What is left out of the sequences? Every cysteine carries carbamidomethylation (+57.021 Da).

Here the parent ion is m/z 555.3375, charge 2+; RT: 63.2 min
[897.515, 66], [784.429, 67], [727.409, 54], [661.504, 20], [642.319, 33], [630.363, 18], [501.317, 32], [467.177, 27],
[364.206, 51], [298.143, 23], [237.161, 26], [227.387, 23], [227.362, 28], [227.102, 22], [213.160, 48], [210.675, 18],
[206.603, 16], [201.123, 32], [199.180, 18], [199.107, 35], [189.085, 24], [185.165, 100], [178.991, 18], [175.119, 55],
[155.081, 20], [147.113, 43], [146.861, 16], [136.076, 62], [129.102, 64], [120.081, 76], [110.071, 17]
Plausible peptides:
1) LVLGPEAALAR: 99%
Modifications: none | Elemental formula: C50H88N14O14 | Intensity explained: 49% | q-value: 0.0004 | From protein: Transmembrane protein 151A (TMEM151A, Q8N4L1) | Observed mass: 1108.660 Da | Order taken from the database: L1-V2, A7-A10
Fragment matches:
[897.515, 66] y9, [784.429, 67] y8, [727.409, 54] y7, [661.504, 20] n/a, [642.319, 33] n/a, [630.363, 18] y6, [501.317, 32] y5, [467.177, 27] n/a,
[364.206, 51] y7(2+), [298.143, 23] n/a, [237.161, 26] n/a, [227.387, 23] n/a, [227.362, 28] n/a, [227.102, 22] int(PE), [213.160, 48] b2, [210.675, 18] n/a,
[206.603, 16] n/a, [201.123, 32] n/a, [199.180, 18] n/a, [199.107, 35] int(PE-CO), [189.085, 24] n/a, [185.165, 100] a2, [178.991, 18] n/a, [175.119, 55] y1,
[155.081, 20] int(GP), [147.113, 43] n/a, [146.861, 16] n/a, [136.076, 62] n/a, [129.102, 64] n/a, [120.081, 76] n/a, [110.071, 17] n/a

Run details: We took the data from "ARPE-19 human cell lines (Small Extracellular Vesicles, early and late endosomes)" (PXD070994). The sample under study is from Homo sapiens. Sample details: strain: ARPE-19; material: late endosomes; genotype: wild type. The digest was prepared with trypsin. Acquisition was done on Q Exactive HF.